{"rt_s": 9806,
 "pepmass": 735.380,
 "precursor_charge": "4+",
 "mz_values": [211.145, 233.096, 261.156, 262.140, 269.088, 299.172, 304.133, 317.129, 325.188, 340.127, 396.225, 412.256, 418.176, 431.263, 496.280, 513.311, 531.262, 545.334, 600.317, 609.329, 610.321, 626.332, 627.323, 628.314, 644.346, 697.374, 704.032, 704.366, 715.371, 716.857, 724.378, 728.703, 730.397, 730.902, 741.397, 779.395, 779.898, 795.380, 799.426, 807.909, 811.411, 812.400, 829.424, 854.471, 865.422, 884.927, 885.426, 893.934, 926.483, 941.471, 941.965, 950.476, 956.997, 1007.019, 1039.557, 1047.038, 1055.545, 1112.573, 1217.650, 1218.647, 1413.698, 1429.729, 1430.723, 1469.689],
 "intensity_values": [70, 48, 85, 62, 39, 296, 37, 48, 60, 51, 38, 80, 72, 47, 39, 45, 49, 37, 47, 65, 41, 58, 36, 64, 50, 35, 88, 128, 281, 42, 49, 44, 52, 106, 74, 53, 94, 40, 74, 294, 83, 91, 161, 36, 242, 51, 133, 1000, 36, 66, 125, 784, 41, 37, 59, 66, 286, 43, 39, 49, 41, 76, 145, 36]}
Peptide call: GQILTMANPIIGN(deam)GGAPDTTARDELGLNK - 0.99
Molecular formula: C124H208N36O44S
Monoisotopic mass: 2937.4866 Da
Bond coverage: 15 of 28
From protein: Carbamoyl-phosphate synthase [ammonia], mitochondrial (Cps1, Q8C196)
Location: 91-119
Protein's organism: Mus musculus
Precursor neutral mass: 2937.491 Da
Residues whose order the peaks leave open: G1-I3, T5-M6, G15-A16, P17-D18, T19-L25, G26-L27, N28-K29
Fragment assignments:
| m/z | ion |
|---|---|
| 893.934 | y18^2 |
| 950.476 | y19^2 |
| 299.172 | b3 |
| 807.909 | y16^2 |
| 1055.545 | y21^2 |
| 865.422 | y17^2 |
| 829.424 | b8 |
| 885.426 | y18-NH3^2 |
| 704.366 | y21^3 M+1 |
| 941.965 | y19-NH3^2 |
| 779.898 | y15^2 M+1 |
| 812.400 | b8-NH3 |
| 704.032 | y21^3 |
| 261.156 | y2 |
| 811.411 | b8-H2O |
| 412.256 | b4 |
| 1429.729 | y13 |
| 418.176 | int. TMAN |
| 211.145 | int. PI |
| 941.471 | y19-H2O^2 |
| 1047.038 | y21-NH3^2 |
| 609.329 | y11^2 |
| 325.188 | int. NPI |
| 1039.557 | b10 |
| 626.332 | b6-H2O |
| 779.395 | y15^2 |
| 884.927 | y18-H2O^2 |
| 644.346 | b6 |
| 1218.647 | y11 M+1 |
| 317.129 | int. MAN |
| 233.096 | int. TM |
| 431.263 | y4 |
| 1112.573 | y22^2 |
| 496.280 | b5-NH3 |
| 1217.650 | y11 |
| 396.225 | int. ANPI |
| 304.133 | int. TMA |
| 1007.019 | y20^2 |
| 627.323 | b6-NH3 |
| 926.483 | b9 |
| 697.374 | b7-H2O |

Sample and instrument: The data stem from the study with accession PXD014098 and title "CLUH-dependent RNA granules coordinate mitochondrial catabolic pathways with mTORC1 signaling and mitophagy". Material from Mus musculus was analysed. Sample conditions: material: primary hepatocytes; genotype: liver-specific Cluh knockout. Cleavage enzyme: trypsin. Instrument used: Q Exactive. Fragmentation used: HCD.